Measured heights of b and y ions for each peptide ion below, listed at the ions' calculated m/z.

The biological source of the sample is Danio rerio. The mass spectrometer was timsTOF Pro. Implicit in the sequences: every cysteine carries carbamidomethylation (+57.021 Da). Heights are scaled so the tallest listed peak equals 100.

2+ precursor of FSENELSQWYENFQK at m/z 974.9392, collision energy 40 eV
275.1714 = 6 [y2]
364.1503 = 8 [b3]
422.2398 = 40 [y3]
478.1932 = 8 [b4]
536.2827 = 34 [y4]
607.2358 = 100 [b5]
665.3253 = 46 [y5]
720.3199 = 31 [b6]
807.3519 = 24 [b7]
828.3887 = 47 [y6]
935.4105 = 30 [b8]
1014.4680 = 19 [y7]
1121.4899 = 10 [b9]
1142.5265 = 28 [y8]
1229.5586 = 25 [y9]
1284.5531 = 4 [b10]
1342.6426 = 17 [y10]
1413.5957 = 7 [b11]
1527.6387 = 9 [b12]

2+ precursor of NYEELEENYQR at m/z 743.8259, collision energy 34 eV
278.1135 = 100 [b2]
303.1775 = 57 [y2]
407.1561 = 45 [b3]
466.2408 = 37 [y3]
536.1987 = 85 [b4]
580.2838 = 27 [y4]
649.2828 = 20 [b5]
709.3264 = 25 [y5]
778.3254 = 8 [b6]
838.3690 = 90 [y6]
951.4531 = 37 [y7]
1080.4956 = 8 [y8]
1209.5382 = 20 [y9]

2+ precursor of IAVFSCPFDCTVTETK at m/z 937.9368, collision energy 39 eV
248.1605 = 50 [y2]
284.1969 = 100 [b3]
377.2031 = 41 [y3]
431.2653 = 38 [b4]
478.2508 = 74 [y4]
518.2973 = 51 [b5]
577.3192 = 40 [y5]
678.3279 = 59 [b6]
678.3668 = 31 [y6]
838.3975 = 19 [y7]
922.4492 = 10 [b8]
953.4244 = 18 [y8]
1100.4928 = 33 [y9]
1197.5457 = 64 [y10]
1357.5763 = 29 [y11]
1397.6228 = 27 [b12]
1591.6768 = 19 [y13]

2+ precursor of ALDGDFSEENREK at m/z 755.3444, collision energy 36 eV
300.1554 = 84 [b3]
357.1768 = 14 [b4]
432.2565 = 16 [y3]
472.2038 = 79 [b5]
546.2994 = 63 [y4]
619.2722 = 32 [b6]
675.3420 = 56 [y5]
706.3043 = 33 [b7]
804.3846 = 57 [y6]
891.4166 = 100 [y7]
964.3894 = 16 [b9]
1038.4851 = 43 [y8]
1153.5120 = 14 [y9]
1210.5334 = 57 [y10]
1325.5604 = 36 [y11]

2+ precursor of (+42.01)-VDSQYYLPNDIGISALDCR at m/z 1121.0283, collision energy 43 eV
257.1132 = 18 [b2]
335.1496 = 21 [y2]
344.1452 = 31 [b3]
450.1765 = 20 [y3]
472.2038 = 35 [b4]
563.2606 = 30 [y4]
634.2977 = 17 [y5]
635.2672 = 100 [b5]
721.3298 = 46 [y6]
798.3304 = 82 [b6]
834.4138 = 11 [y7]
891.4353 = 35 [y8]
911.4146 = 41 [b7]
1004.5193 = 10 [y9]
1008.4673 = 5 [b8]
1122.5103 = 17 [b9]
1233.5892 = 15 [y11]
1237.5371 = 12 [b10]
1330.6420 = 22 [y12]
1443.7261 = 18 [y13]
1607.7588 = 6 [b14]

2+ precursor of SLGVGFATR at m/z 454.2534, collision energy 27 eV
201.1234 = 4 [b2]
258.1448 = 10 [b3]
276.1666 = 9 [y2]
347.2037 = 12 [y3]
357.2133 = 9 [b4]
494.2722 = 18 [y4]
551.2936 = 100 [y5]
650.3621 = 28 [y6]
707.3835 = 94 [y7]
820.4676 = 3 [y8]

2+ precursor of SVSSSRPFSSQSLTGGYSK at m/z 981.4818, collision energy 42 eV
274.1397 = 100 [b3]
397.2082 = 58 [y3]
454.2296 = 46 [y4]
511.2511 = 96 [y5]
604.3049 = 94 [b6]
612.2988 = 73 [y6]
812.4149 = 21 [y8]

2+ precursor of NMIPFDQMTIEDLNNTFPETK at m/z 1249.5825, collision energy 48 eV
246.0907 = 21 [b2]
359.1747 = 96 [b3]
474.2558 = 100 [y4]
603.2960 = 4 [b5]
621.3243 = 24 [y5]
718.3229 = 20 [b6]
722.3719 = 20 [y6]
836.4149 = 14 [y7]
846.3815 = 16 [b7]
950.4578 = 15 [y8]
977.4219 = 6 [b8]
1063.5419 = 17 [y9]
1078.4696 = 13 [b9]
1178.5688 = 4 [y10]
1191.5537 = 4 [b10]
1307.6113 = 14 [y11]
1420.6954 = 4 [y12]

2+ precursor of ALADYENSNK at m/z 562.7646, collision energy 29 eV
261.1557 = 17 [y2]
348.1877 = 100 [y3]
371.1925 = 70 [b4]
462.2307 = 80 [y4]
591.2733 = 72 [y5]
754.3366 = 19 [y6]
869.3635 = 96 [y7]
940.4006 = 33 [y8]

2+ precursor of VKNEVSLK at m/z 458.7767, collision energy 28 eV
228.1707 = 8 [b2]
260.1969 = 18 [y2]
342.2136 = 19 [b3]
347.2289 = 56 [y3]
446.2973 = 30 [y4]
471.2562 = 9 [b4]
570.3246 = 5 [b5]
575.3399 = 27 [y5]
657.3566 = 7 [b6]
689.3828 = 100 [y6]
770.4407 = 10 [b7]
817.4778 = 22 [y7]

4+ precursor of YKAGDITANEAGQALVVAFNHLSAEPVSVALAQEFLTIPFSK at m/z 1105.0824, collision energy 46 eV
478.2660 = 100 [y4]
532.2563 = 23 [b10++]
591.3501 = 35 [y5]
648.3351 = 28 [b6]
692.3978 = 32 [y6]
695.8335 = 32 [b14++]
752.3755 = 21 [b15++]
805.4818 = 39 [y7]
851.4440 = 26 [b17++]
952.5502 = 8 [y8]
1017.5182 = 7 [b20++]
1081.5928 = 18 [y9]
1086.0476 = 8 [b21++]
1134.5426 = 26 [b11]
1142.5897 = 41 [b22++]
1209.6514 = 7 [y10]
1221.6243 = 29 [b24++]
1286.1455 = 22 [b25++]
1427.7222 = 41 [b28++]
1650.9102 = 28 [y15]

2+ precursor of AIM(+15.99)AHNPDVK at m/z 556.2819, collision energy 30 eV
246.1812 = 46 [y2]
332.1638 = 100 [b3]
361.2082 = 24 [y3]
403.2010 = 25 [b4]
458.2609 = 86 [y4]
540.2599 = 54 [b5]
572.3038 = 55 [y5]
654.3028 = 17 [b6]
709.3628 = 11 [y6]
751.3556 = 11 [b7]
780.3999 = 13 [y7]
866.3825 = 6 [b8]
927.4353 = 6 [y8]
965.4509 = 6 [b9]